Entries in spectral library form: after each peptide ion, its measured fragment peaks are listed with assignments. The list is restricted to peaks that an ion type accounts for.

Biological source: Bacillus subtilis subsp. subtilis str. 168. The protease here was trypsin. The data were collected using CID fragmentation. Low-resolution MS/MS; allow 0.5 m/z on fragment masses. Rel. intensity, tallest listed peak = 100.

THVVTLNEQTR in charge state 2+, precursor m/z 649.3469
picco 239.0 int. 36 "b2"
picco 276.2 int. 6 "y2"
picco 320.2 int. 4 "b3-H2O"
picco 338.1 int. 59 "b3"
picco 404.2 int. 7 "y3"
picco 419.3 int. 6 "b4-H2O"
picco 437.2 int. 27 "b4"
picco 438.2 int. 5 "b4 iso1"
picco 520.3 int. 12 "b5-H2O"
picco 533.2 int. 13 "y4"
picco 534.2 int. 5 "y4 iso1"
picco 538.3 int. 12 "b5"
picco 599.0 int. 16 "y10²⁺"
picco 640.1 int. 52 "precursor-H2O²⁺"
picco 760.4 int. 26 "y6"
picco 761.4 int. 5 "y6 iso1"
picco 765.4 int. 6 "b7"
picco 861.4 int. 61 "y7"
picco 862.4 int. 15 "y7 iso1"
picco 894.5 int. 9 "b8"
picco 960.5 int. 100 "y8"
picco 961.6 int. 20 "y8 iso1"
picco 1059.6 int. 91 "y9"
picco 1060.6 int. 18 "y9 iso1"
Match probability: 99%

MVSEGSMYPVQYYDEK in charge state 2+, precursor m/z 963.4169
picco 391.1 int. 3 "y3"
picco 504.2 int. 3 "b5"
picco 554.3 int. 8 "y4"
picco 555.3 int. 3 "y4 iso1"
picco 591.3 int. 3 "b6"
picco 704.4 int. 11 "b7-H2O"
picco 717.4 int. 13 "y5"
picco 718.3 int. 4 "y5 iso1"
picco 722.2 int. 8 "b7"
picco 828.4 int. 3 "y6-NH3"
picco 845.5 int. 7 "y6"
picco 846.5 int. 4 "y6 iso1"
picco 848.6 int. 13 "y14²⁺"
picco 867.4 int. 27 "b8-H2O"
picco 868.6 int. 7 "b8-H2O iso1"
picco 885.5 int. 19 "b8"
picco 886.4 int. 7 "b8 iso1"
picco 1041.6 int. 100 "y8"
picco 1042.6 int. 38 "y8 iso1"
picco 1081.5 int. 4 "b10"
picco 1204.6 int. 56 "y9"
picco 1205.6 int. 21 "y9 iso1"
picco 1209.6 int. 8 "b11"
picco 1210.6 int. 4 "b11 iso1"
picco 1335.8 int. 12 "y10"
picco 1336.8 int. 6 "y10 iso1"
picco 1372.6 int. 4 "b12"
picco 1373.7 int. 3 "b12 iso1"
picco 1422.7 int. 4 "y11"
picco 1423.8 int. 4 "y11 iso1"
picco 1479.7 int. 9 "y12"
picco 1480.8 int. 8 "y12 iso1"
picco 1535.8 int. 3 "b13"
Match probability: 99%